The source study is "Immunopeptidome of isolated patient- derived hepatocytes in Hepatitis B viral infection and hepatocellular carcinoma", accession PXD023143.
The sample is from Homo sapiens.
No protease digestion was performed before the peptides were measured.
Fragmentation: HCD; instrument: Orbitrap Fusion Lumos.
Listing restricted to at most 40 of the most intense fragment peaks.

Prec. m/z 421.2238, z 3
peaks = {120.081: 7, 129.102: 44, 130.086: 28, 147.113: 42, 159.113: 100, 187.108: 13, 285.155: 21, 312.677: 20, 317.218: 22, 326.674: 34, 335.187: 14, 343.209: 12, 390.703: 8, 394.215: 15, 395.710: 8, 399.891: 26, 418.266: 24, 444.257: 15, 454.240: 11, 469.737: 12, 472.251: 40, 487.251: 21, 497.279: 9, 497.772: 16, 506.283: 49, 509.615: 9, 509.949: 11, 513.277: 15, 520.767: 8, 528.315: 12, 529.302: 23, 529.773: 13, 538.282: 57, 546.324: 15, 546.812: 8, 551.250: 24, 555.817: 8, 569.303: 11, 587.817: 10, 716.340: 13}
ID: SVREPM[Oxidation]QTGIK (99%)
PTMs: oxidation on M6
Chemical formula: C52H92N16O18S
Error: -0.0 ppm
Matched intensity: 73%
Bond coverage: 9 of 10
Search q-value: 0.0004
Source protein: ATP synthase F(1) complex subunit alpha, mitochondrial (ATP5F1A, P25705)
Position in protein: 184-194
Species: Homo sapiens
Measured neutral mass: 1260.650 Da
Residues the ladder does not order: G9-I10
Fragment ions: y1 147.11, y3 317.22, y3^2 159.11, y4 418.27, y5 546.32, y7^2 395.71, y9^2 538.28, y10^2 587.82, b2 187.11, b3 343.21, b4 472.25, b5 569.30, b5^2 285.16, b6 716.34, y1-18 129.10, y1-17 130.09, y5-18 528.32, y5-17 529.30, y9-64^2 506.28, y9-17^2 529.77, y10-64^2 555.82, b4-18 454.24, a4 444.26, precursor-64^3 399.89